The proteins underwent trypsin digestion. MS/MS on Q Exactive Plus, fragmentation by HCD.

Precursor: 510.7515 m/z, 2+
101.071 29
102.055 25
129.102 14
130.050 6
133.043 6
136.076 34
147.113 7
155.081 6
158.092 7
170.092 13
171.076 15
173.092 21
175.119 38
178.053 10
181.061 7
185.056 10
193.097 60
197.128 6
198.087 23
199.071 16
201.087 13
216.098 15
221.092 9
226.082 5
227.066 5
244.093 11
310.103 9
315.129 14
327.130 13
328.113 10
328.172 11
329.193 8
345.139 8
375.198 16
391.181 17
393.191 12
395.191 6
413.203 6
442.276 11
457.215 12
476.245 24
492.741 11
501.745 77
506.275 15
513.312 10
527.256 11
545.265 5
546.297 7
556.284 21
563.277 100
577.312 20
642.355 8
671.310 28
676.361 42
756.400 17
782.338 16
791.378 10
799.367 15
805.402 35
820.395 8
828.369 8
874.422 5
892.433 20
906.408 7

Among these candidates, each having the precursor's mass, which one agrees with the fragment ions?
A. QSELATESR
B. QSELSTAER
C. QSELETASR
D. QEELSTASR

B, sequence QSELSTAER. Matched b and y fragment ions: 7 for A, 9 for B, 7 for C and 2 for D.

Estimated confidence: 0.99
What each peak is:
y(1) +R 175.119
y(3) +AE 375.198
y(4) +T 476.245
y(5) +S 563.277
y(6) +L 676.361
y(7) +E 805.402
y(8) +S 892.433
b(2) +QS 216.098
b(3) +E 345.139
y(1)-NH3 158.092
y(8)-H2O 874.422
b(2)-H2O 198.087
b(2)-NH3 199.071
b(3)-H2O 327.130
b(3)-NH3 328.113
b(8)-H2O 828.369
a(1) 101.071
prec-H2O^2+ 501.745
TA-H2O internal 155.081
TA internal 173.092
AE internal 201.087
E immonium 102.055